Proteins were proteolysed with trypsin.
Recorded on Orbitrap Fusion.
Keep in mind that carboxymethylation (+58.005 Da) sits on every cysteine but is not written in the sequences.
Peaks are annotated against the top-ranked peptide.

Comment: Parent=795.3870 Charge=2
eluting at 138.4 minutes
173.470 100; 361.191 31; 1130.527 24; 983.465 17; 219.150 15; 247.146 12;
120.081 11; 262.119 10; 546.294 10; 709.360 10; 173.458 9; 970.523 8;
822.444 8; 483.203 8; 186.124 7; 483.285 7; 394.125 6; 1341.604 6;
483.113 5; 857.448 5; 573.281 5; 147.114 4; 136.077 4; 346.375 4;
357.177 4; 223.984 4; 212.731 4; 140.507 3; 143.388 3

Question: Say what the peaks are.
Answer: 120.081 = imm(F), 136.077 = imm(Y), 147.114 = y1, 219.150 = a2, 247.146 = b2, 262.119 = internal FN, 361.191 = b3, 546.294 = y5, 709.360 = y6, 822.444 = y7, 983.465 = y8, 1130.527 = y9

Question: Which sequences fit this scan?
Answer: VFNVFCLYGNVEK
P(correct): 99%

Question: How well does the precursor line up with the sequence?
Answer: The calculated m/z comes out at 795.3871, for an error of -0.1 ppm.